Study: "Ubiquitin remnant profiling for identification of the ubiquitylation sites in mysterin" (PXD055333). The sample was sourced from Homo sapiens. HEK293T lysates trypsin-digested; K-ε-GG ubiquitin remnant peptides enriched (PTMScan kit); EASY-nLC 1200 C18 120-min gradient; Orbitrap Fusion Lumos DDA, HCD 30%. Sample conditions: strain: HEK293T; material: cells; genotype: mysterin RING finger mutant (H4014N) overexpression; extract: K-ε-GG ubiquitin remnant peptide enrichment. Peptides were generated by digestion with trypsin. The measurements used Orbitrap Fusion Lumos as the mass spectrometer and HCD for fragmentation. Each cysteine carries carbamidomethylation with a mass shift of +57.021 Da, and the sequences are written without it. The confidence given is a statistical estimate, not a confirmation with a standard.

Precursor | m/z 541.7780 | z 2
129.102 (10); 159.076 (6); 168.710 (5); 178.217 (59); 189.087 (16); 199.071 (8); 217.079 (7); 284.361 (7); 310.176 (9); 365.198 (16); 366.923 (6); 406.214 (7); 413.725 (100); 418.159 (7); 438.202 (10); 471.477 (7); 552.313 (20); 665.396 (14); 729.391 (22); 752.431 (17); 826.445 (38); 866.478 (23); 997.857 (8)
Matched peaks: 129.102 is y1-H2O+; 189.087 is a2+; 199.071 is b2-H2O+; 217.079 is b2+; 310.176 is y2+; 418.159 is b4+; 552.313 is y3+; 665.396 is y4+; 752.431 is y5+; 866.478 is y6+
Putative peptide: DTNSIK[GG]YK, probability 99%
Modified residues: a diglycine remnant of ubiquitin on K6
Monoisotopic mass: 1081.5404 Da
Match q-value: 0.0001
Residues whose order the peaks leave open: D1-T2, Y7-K8